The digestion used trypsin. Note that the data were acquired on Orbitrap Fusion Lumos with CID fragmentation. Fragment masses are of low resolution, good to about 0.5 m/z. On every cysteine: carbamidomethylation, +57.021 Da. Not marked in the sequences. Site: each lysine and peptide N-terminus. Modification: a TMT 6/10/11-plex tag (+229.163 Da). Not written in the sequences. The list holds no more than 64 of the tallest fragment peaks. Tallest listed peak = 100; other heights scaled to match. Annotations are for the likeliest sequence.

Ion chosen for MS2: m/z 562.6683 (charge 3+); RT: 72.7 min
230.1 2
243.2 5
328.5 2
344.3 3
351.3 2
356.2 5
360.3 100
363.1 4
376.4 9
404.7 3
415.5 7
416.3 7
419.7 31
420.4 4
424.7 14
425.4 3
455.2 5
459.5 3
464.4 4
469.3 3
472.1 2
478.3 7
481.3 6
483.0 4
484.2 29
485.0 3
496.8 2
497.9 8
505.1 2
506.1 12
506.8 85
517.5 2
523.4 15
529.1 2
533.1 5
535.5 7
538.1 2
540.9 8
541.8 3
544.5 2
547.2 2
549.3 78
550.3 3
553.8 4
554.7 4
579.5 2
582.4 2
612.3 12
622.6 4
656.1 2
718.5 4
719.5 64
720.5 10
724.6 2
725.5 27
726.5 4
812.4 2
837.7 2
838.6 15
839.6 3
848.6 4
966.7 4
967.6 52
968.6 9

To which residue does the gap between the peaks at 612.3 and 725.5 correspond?
The residue matching the gap of 113.2 is leucine or isoleucine (L/I), residue mass 113.1.

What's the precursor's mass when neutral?
1684.983 Da, which is the difference m/z − 1.00728 multiplied by 3.

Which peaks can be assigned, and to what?
y4^2+ 360.3
y4 719.5
b7 967.6
b6^2+ 419.7
b7^2+ 484.2
b5 725.5
b6 838.6
y2 523.4
y5^2+ 424.7
b4 612.3
y4 13C 720.5
y1 376.4
b7 13C 968.6
y5 848.6
b5 13C 726.5
y3 622.6
b6 13C 839.6
b9^2+ 582.4

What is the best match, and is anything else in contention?
* ADPVLLEPVM[Oxidation]K, probability 0.99